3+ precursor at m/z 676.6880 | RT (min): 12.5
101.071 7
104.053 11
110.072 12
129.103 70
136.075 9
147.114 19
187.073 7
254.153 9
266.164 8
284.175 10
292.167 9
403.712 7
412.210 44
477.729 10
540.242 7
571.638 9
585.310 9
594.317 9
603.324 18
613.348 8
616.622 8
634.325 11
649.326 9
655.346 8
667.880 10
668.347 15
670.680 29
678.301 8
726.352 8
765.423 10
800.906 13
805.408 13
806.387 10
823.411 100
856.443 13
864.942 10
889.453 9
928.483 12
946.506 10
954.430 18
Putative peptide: EGIQNKLYKMPENAQHK
Conf.: 99%
PTMs: none | Theoretical neutral mass: 2027.0258 Da | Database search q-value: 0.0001 | Protein: Stage IV sporulation protein A (DEACI_2607, A0A8S0Y3G1) | Residues the ladder does not order: E1-G2, N5-Y8, E12-Q15
Annotated peaks: y7 (823.411), y1-H2O (129.103), y7²⁺ (412.210), p-H2O³⁺ (670.680), y1 (147.114), b10²⁺ (603.324), y8 (954.430), y7-H2O (805.408), y14-NH3²⁺ (856.443), y13²⁺ (800.906), imm(H) (110.072), b8-H2O (928.483), imm(M) (104.053), b8 (946.506), y14²⁺ (864.942), y2 (284.175), b7-H2O (765.423), y8²⁺ (477.729), y7-NH3 (806.387), imm(Y) (136.075), YK internal (292.167), b10-H2O²⁺ (594.317), y6 (726.352), y2-H2O (266.164), b2 (187.073), PENAQ internal (540.242), imm(Q) (101.071)

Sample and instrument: The sample was taken from Acididesulfobacillus acetoxydans. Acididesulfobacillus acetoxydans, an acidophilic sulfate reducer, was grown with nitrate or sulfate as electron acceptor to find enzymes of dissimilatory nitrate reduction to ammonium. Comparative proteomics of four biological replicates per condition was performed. Conditions of this sample: strain: DSM 29876; material: cells; medium: anoxic basal medium with glycerol and yeast extract; time: mid-exponential phase; treatment: sulfate as electron acceptor (20 mM sulfate). Cleavage enzyme: trypsin. Peptides were fragmented with HCD and the spectra were recorded on Orbitrap Exploris 480.